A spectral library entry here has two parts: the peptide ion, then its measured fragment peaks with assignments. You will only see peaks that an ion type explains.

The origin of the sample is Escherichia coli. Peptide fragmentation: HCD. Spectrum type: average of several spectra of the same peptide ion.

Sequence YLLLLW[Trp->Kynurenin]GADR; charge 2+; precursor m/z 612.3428
136.08 67 immonium Y
175.12 19 y1
249.16 96 a2
277.16 100 b2
340.26 27 LLL internal
390.24 58 b3
418.20 29 y4
608.28 66 y5
721.36 73 y6
834.44 51 y7
947.53 56 y8
Certainty: very strong

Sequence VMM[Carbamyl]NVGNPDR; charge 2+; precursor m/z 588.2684
175.12 65 y1
203.12 60 a2
231.12 23 b2
289.10 25 M[Carbamyl]N internal
306.09 16 MM[Carbamyl] internal
387.20 45 y3
405.16 16 b3
473.22 19 y8²⁺
501.24 18 y4
558.26 100 y5
657.33 40 y6
771.37 97 y7
945.42 86 y8
Certainty: very strong